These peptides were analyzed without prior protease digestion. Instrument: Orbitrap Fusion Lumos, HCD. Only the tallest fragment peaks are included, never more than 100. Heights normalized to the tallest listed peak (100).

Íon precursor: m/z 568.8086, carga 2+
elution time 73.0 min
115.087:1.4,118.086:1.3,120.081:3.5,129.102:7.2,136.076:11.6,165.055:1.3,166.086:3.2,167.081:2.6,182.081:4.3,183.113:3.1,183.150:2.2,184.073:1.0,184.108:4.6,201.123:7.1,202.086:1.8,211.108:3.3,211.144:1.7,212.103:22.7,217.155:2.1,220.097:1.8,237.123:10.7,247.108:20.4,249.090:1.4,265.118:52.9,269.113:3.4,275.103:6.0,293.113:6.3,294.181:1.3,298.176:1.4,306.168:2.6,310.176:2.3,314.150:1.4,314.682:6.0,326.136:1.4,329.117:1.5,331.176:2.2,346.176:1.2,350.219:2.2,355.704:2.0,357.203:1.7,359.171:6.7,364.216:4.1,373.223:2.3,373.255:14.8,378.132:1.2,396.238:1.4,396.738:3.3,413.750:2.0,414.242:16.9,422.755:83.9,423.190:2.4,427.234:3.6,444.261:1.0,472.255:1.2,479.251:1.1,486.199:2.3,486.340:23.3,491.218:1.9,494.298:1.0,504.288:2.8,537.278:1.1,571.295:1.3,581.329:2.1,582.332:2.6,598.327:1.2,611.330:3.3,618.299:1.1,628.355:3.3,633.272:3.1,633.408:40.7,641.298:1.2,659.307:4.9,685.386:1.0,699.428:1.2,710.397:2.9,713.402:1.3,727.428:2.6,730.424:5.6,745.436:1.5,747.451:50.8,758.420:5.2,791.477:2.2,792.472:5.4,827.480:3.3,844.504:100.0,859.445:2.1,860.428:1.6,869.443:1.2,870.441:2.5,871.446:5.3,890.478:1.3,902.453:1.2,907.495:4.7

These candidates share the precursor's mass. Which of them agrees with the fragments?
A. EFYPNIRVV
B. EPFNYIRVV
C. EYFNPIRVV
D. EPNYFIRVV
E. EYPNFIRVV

Answer: E, EYPNFIRVV. Count the b and y ions that match: 5 for A, 5 for B, 8 for C, 6 for D and 10 for E.

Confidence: secure, 99%
Annotation:
y7: 844.504
y7 2+: 422.755
a2: 265.118
y6: 747.451
y5: 633.408
y4: 486.340
PN internal: 212.103
y7-NH3 2+: 414.242
y3: 373.255
imm Y: 136.076
PNF internal: 359.171
b2: 293.113
b2-H2O: 275.103
y6-NH3: 730.424
PN-CO internal: 184.108
imm F: 120.081
y7-NH3: 827.480
PNFIR internal: 628.355
b5-H2O: 633.272
y8 2+: 504.288
PNFIRV internal: 727.428
b4-H2O: 486.199
y2: 217.155
y1: 118.086
b7-H2O: 902.453
PNFI internal: 472.255